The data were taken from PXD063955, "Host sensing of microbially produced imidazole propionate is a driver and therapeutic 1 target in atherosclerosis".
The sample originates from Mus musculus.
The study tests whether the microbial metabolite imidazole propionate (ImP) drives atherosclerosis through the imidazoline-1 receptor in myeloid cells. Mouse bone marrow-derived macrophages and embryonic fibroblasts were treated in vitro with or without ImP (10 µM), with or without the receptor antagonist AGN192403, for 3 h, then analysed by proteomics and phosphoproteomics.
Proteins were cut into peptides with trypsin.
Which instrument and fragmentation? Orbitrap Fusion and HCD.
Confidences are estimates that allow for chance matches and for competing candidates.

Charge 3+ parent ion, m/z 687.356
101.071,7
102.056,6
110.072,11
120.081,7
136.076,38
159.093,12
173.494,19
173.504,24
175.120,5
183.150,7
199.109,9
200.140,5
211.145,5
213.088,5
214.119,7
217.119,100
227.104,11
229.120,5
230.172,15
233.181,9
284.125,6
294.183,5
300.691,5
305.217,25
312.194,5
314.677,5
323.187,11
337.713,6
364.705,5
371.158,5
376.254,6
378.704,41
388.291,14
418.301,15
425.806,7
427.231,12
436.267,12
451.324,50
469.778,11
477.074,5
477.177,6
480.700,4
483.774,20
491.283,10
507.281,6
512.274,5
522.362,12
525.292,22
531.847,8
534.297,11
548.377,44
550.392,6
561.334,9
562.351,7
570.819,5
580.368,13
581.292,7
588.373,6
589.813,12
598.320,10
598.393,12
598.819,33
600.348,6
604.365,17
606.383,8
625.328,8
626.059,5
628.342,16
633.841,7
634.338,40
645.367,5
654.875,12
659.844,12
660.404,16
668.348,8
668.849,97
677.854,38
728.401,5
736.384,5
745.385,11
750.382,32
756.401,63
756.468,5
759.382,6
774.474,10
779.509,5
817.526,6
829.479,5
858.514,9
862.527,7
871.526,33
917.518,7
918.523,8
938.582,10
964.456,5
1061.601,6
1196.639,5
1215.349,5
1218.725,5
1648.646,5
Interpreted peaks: 217.119 is y2 +PT; 376.254 is b1 +(+304.21)-A; 491.283 is b2 +D; 628.342 is b3 +H; 314.677 is b3 2+; 756.401 is b4 +Q; 378.704 is b4 2+; 427.231 is b5 2+ +P; 483.774 is b6 2+ +L; 534.297 is b7 2+ +T; 1196.639 is b8 +E; 598.819 is b8 2+; 634.338 is b9 2+ +A; 677.854 is b10 2+ +S; 759.382 is b11 2+ +Y; 102.056 is y1-H2O; 199.109 is y2-H2O; 312.194 is y3-H2O; 525.292 is b7-H2O 2+; 589.813 is b8-H2O 2+; 625.328 is b9-H2O 2+; 668.849 is b10-H2O 2+; 750.382 is b11-H2O 2+; 600.348 is a3; 183.150 is internal-PL-CO; 211.145 is internal-PL; 214.119 is internal-VN; 512.274 is internal-PLTEA; 101.071 is Imm-Q; 110.072 is Imm-H; 136.076 is Imm-Y; 305.217 is cleaved tag
Candidates:
- (+304.21)-ADHQPLTEASYVNLPT	99%
Elemental formula: C85[13C]7H143N21[15N]2O30
Calculated monoisotopic mass: 2059.0547 Da
Share of listed intensity explained: 51%
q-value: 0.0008
From protein: Small ribosomal subunit protein uS2 (Rpsa, P14206)
Protein positions: 129-144
Protein's organism: Mus musculus
Cleavage: one end was not made by the enzyme